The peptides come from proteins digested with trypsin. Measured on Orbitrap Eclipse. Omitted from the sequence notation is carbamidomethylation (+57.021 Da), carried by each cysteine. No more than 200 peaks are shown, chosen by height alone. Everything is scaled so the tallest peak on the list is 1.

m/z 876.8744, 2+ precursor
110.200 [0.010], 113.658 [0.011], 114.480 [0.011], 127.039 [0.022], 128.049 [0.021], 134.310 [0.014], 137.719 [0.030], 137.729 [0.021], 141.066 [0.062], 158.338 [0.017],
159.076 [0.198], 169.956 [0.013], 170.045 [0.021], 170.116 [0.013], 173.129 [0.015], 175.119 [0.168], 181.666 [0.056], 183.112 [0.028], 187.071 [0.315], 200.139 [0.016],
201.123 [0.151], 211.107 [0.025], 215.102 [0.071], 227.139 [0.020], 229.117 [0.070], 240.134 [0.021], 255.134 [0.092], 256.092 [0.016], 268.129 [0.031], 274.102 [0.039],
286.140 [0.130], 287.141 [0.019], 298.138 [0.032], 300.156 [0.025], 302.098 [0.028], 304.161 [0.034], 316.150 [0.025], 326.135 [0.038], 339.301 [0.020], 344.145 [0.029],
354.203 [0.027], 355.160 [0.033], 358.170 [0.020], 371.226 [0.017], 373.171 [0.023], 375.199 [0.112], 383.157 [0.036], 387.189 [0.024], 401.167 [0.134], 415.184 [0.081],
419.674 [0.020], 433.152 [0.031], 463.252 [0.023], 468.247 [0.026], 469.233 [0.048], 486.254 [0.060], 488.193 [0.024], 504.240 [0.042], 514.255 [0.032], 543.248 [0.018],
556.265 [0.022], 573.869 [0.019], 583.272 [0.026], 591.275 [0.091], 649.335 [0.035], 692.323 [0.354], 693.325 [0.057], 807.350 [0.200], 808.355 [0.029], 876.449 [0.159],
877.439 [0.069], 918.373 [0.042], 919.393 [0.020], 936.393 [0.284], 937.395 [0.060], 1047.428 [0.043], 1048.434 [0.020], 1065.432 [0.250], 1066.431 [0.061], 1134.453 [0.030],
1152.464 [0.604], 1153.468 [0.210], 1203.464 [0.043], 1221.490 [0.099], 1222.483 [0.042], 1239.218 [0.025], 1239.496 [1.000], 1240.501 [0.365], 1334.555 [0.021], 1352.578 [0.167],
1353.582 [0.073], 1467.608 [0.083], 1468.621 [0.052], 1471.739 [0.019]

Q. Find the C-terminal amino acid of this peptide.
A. The residue is arginine (R).

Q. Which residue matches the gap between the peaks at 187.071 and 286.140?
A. Peak-to-peak difference 99.069; matches valine (V), residue mass 99.068.

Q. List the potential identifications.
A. GEVDLSSEEDTSEAER
Match confidence: high, 99%
Other possibilities: nothing close

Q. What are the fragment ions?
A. a2 = 159.076, internal LS-28 = 173.129, y1 = 175.119, internal LS-18 = 183.112, b2 = 187.071, internal LS = 201.123, internal EV-18 = 211.107, internal VD = 215.102, internal EV = 229.117, b3-18 = 268.129, b3 = 286.140, b3+i = 287.141, internal DLS-18 = 298.138, y2 = 304.161, internal DLS = 316.150, internal EVD-18 = 326.135, internal EVD = 344.145, y3-17 = 358.170, a4 = 373.171, y3 = 375.199, b4-18 = 383.157, b4 = 401.167, a5 = 486.254, y4 = 504.240, b5 = 514.255, b6-18 = 583.272, y5 = 591.275, y6 = 692.323, y6+i = 693.325, y7 = 807.350, y7+i = 808.355, y8-18 = 918.373, y8 = 936.393, y8+i = 937.395, y9-18 = 1047.428, y9-18+i = 1048.434, y9 = 1065.432, y9+i = 1066.431, y10-18 = 1134.453, y10 = 1152.464, y10+i = 1153.468, y11-18 = 1221.490, y11-18+i = 1222.483, y11 = 1239.496, y11+i = 1240.501, y12-18 = 1334.555, y12 = 1352.578, y12+i = 1353.582, y13 = 1467.608, y13+i = 1468.621